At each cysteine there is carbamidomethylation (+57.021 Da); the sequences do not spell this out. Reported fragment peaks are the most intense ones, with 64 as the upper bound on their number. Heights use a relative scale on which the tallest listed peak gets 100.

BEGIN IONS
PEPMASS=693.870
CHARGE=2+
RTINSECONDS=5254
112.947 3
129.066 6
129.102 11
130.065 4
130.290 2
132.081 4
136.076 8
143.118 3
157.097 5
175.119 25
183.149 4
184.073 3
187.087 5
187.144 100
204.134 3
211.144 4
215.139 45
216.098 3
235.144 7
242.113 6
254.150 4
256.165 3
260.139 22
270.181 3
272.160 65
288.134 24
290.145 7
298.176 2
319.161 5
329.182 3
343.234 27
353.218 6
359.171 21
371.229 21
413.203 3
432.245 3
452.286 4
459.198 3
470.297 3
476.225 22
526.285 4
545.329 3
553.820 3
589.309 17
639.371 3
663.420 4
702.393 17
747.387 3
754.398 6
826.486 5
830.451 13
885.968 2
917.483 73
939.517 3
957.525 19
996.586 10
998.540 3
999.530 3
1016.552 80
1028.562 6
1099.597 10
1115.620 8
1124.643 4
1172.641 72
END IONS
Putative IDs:
- TWAAPLSDLLN(deam)GK (confidence 85%)
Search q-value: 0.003
Protein match: Alanine--tRNA ligase (ALA1, A0A0F7SI79)
Protein's organism: Phaffia rhodozyma
Residues whose order the peaks leave open: T1-W2, P5-L6, S7-D8, G12-K13
Annotation: y2+ 204.134 | y3+ 319.161 | y4+ 432.245 | y5+ 545.329 | y7+ 747.387 | y9+ 957.525 | y10+ 1028.562 | y11+ 1099.597 | b2+ 288.134 | b3+ 359.171 | y1-H2O+ 129.102 | y9-H2O+ 939.517 | a2+ 260.139

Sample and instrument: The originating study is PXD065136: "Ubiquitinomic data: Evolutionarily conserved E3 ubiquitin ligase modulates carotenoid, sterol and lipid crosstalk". The sample material stems from Phaffia rhodozyma. Recorded for this sample: strain: CBS 6938; genotype: wild type; material: cells; time: 12 h culture; extract: K-ε-GG ubiquitin remnant peptide enrichment. Digestion of the proteins employed trypsin. Measured on Q Exactive HF-X (HCD).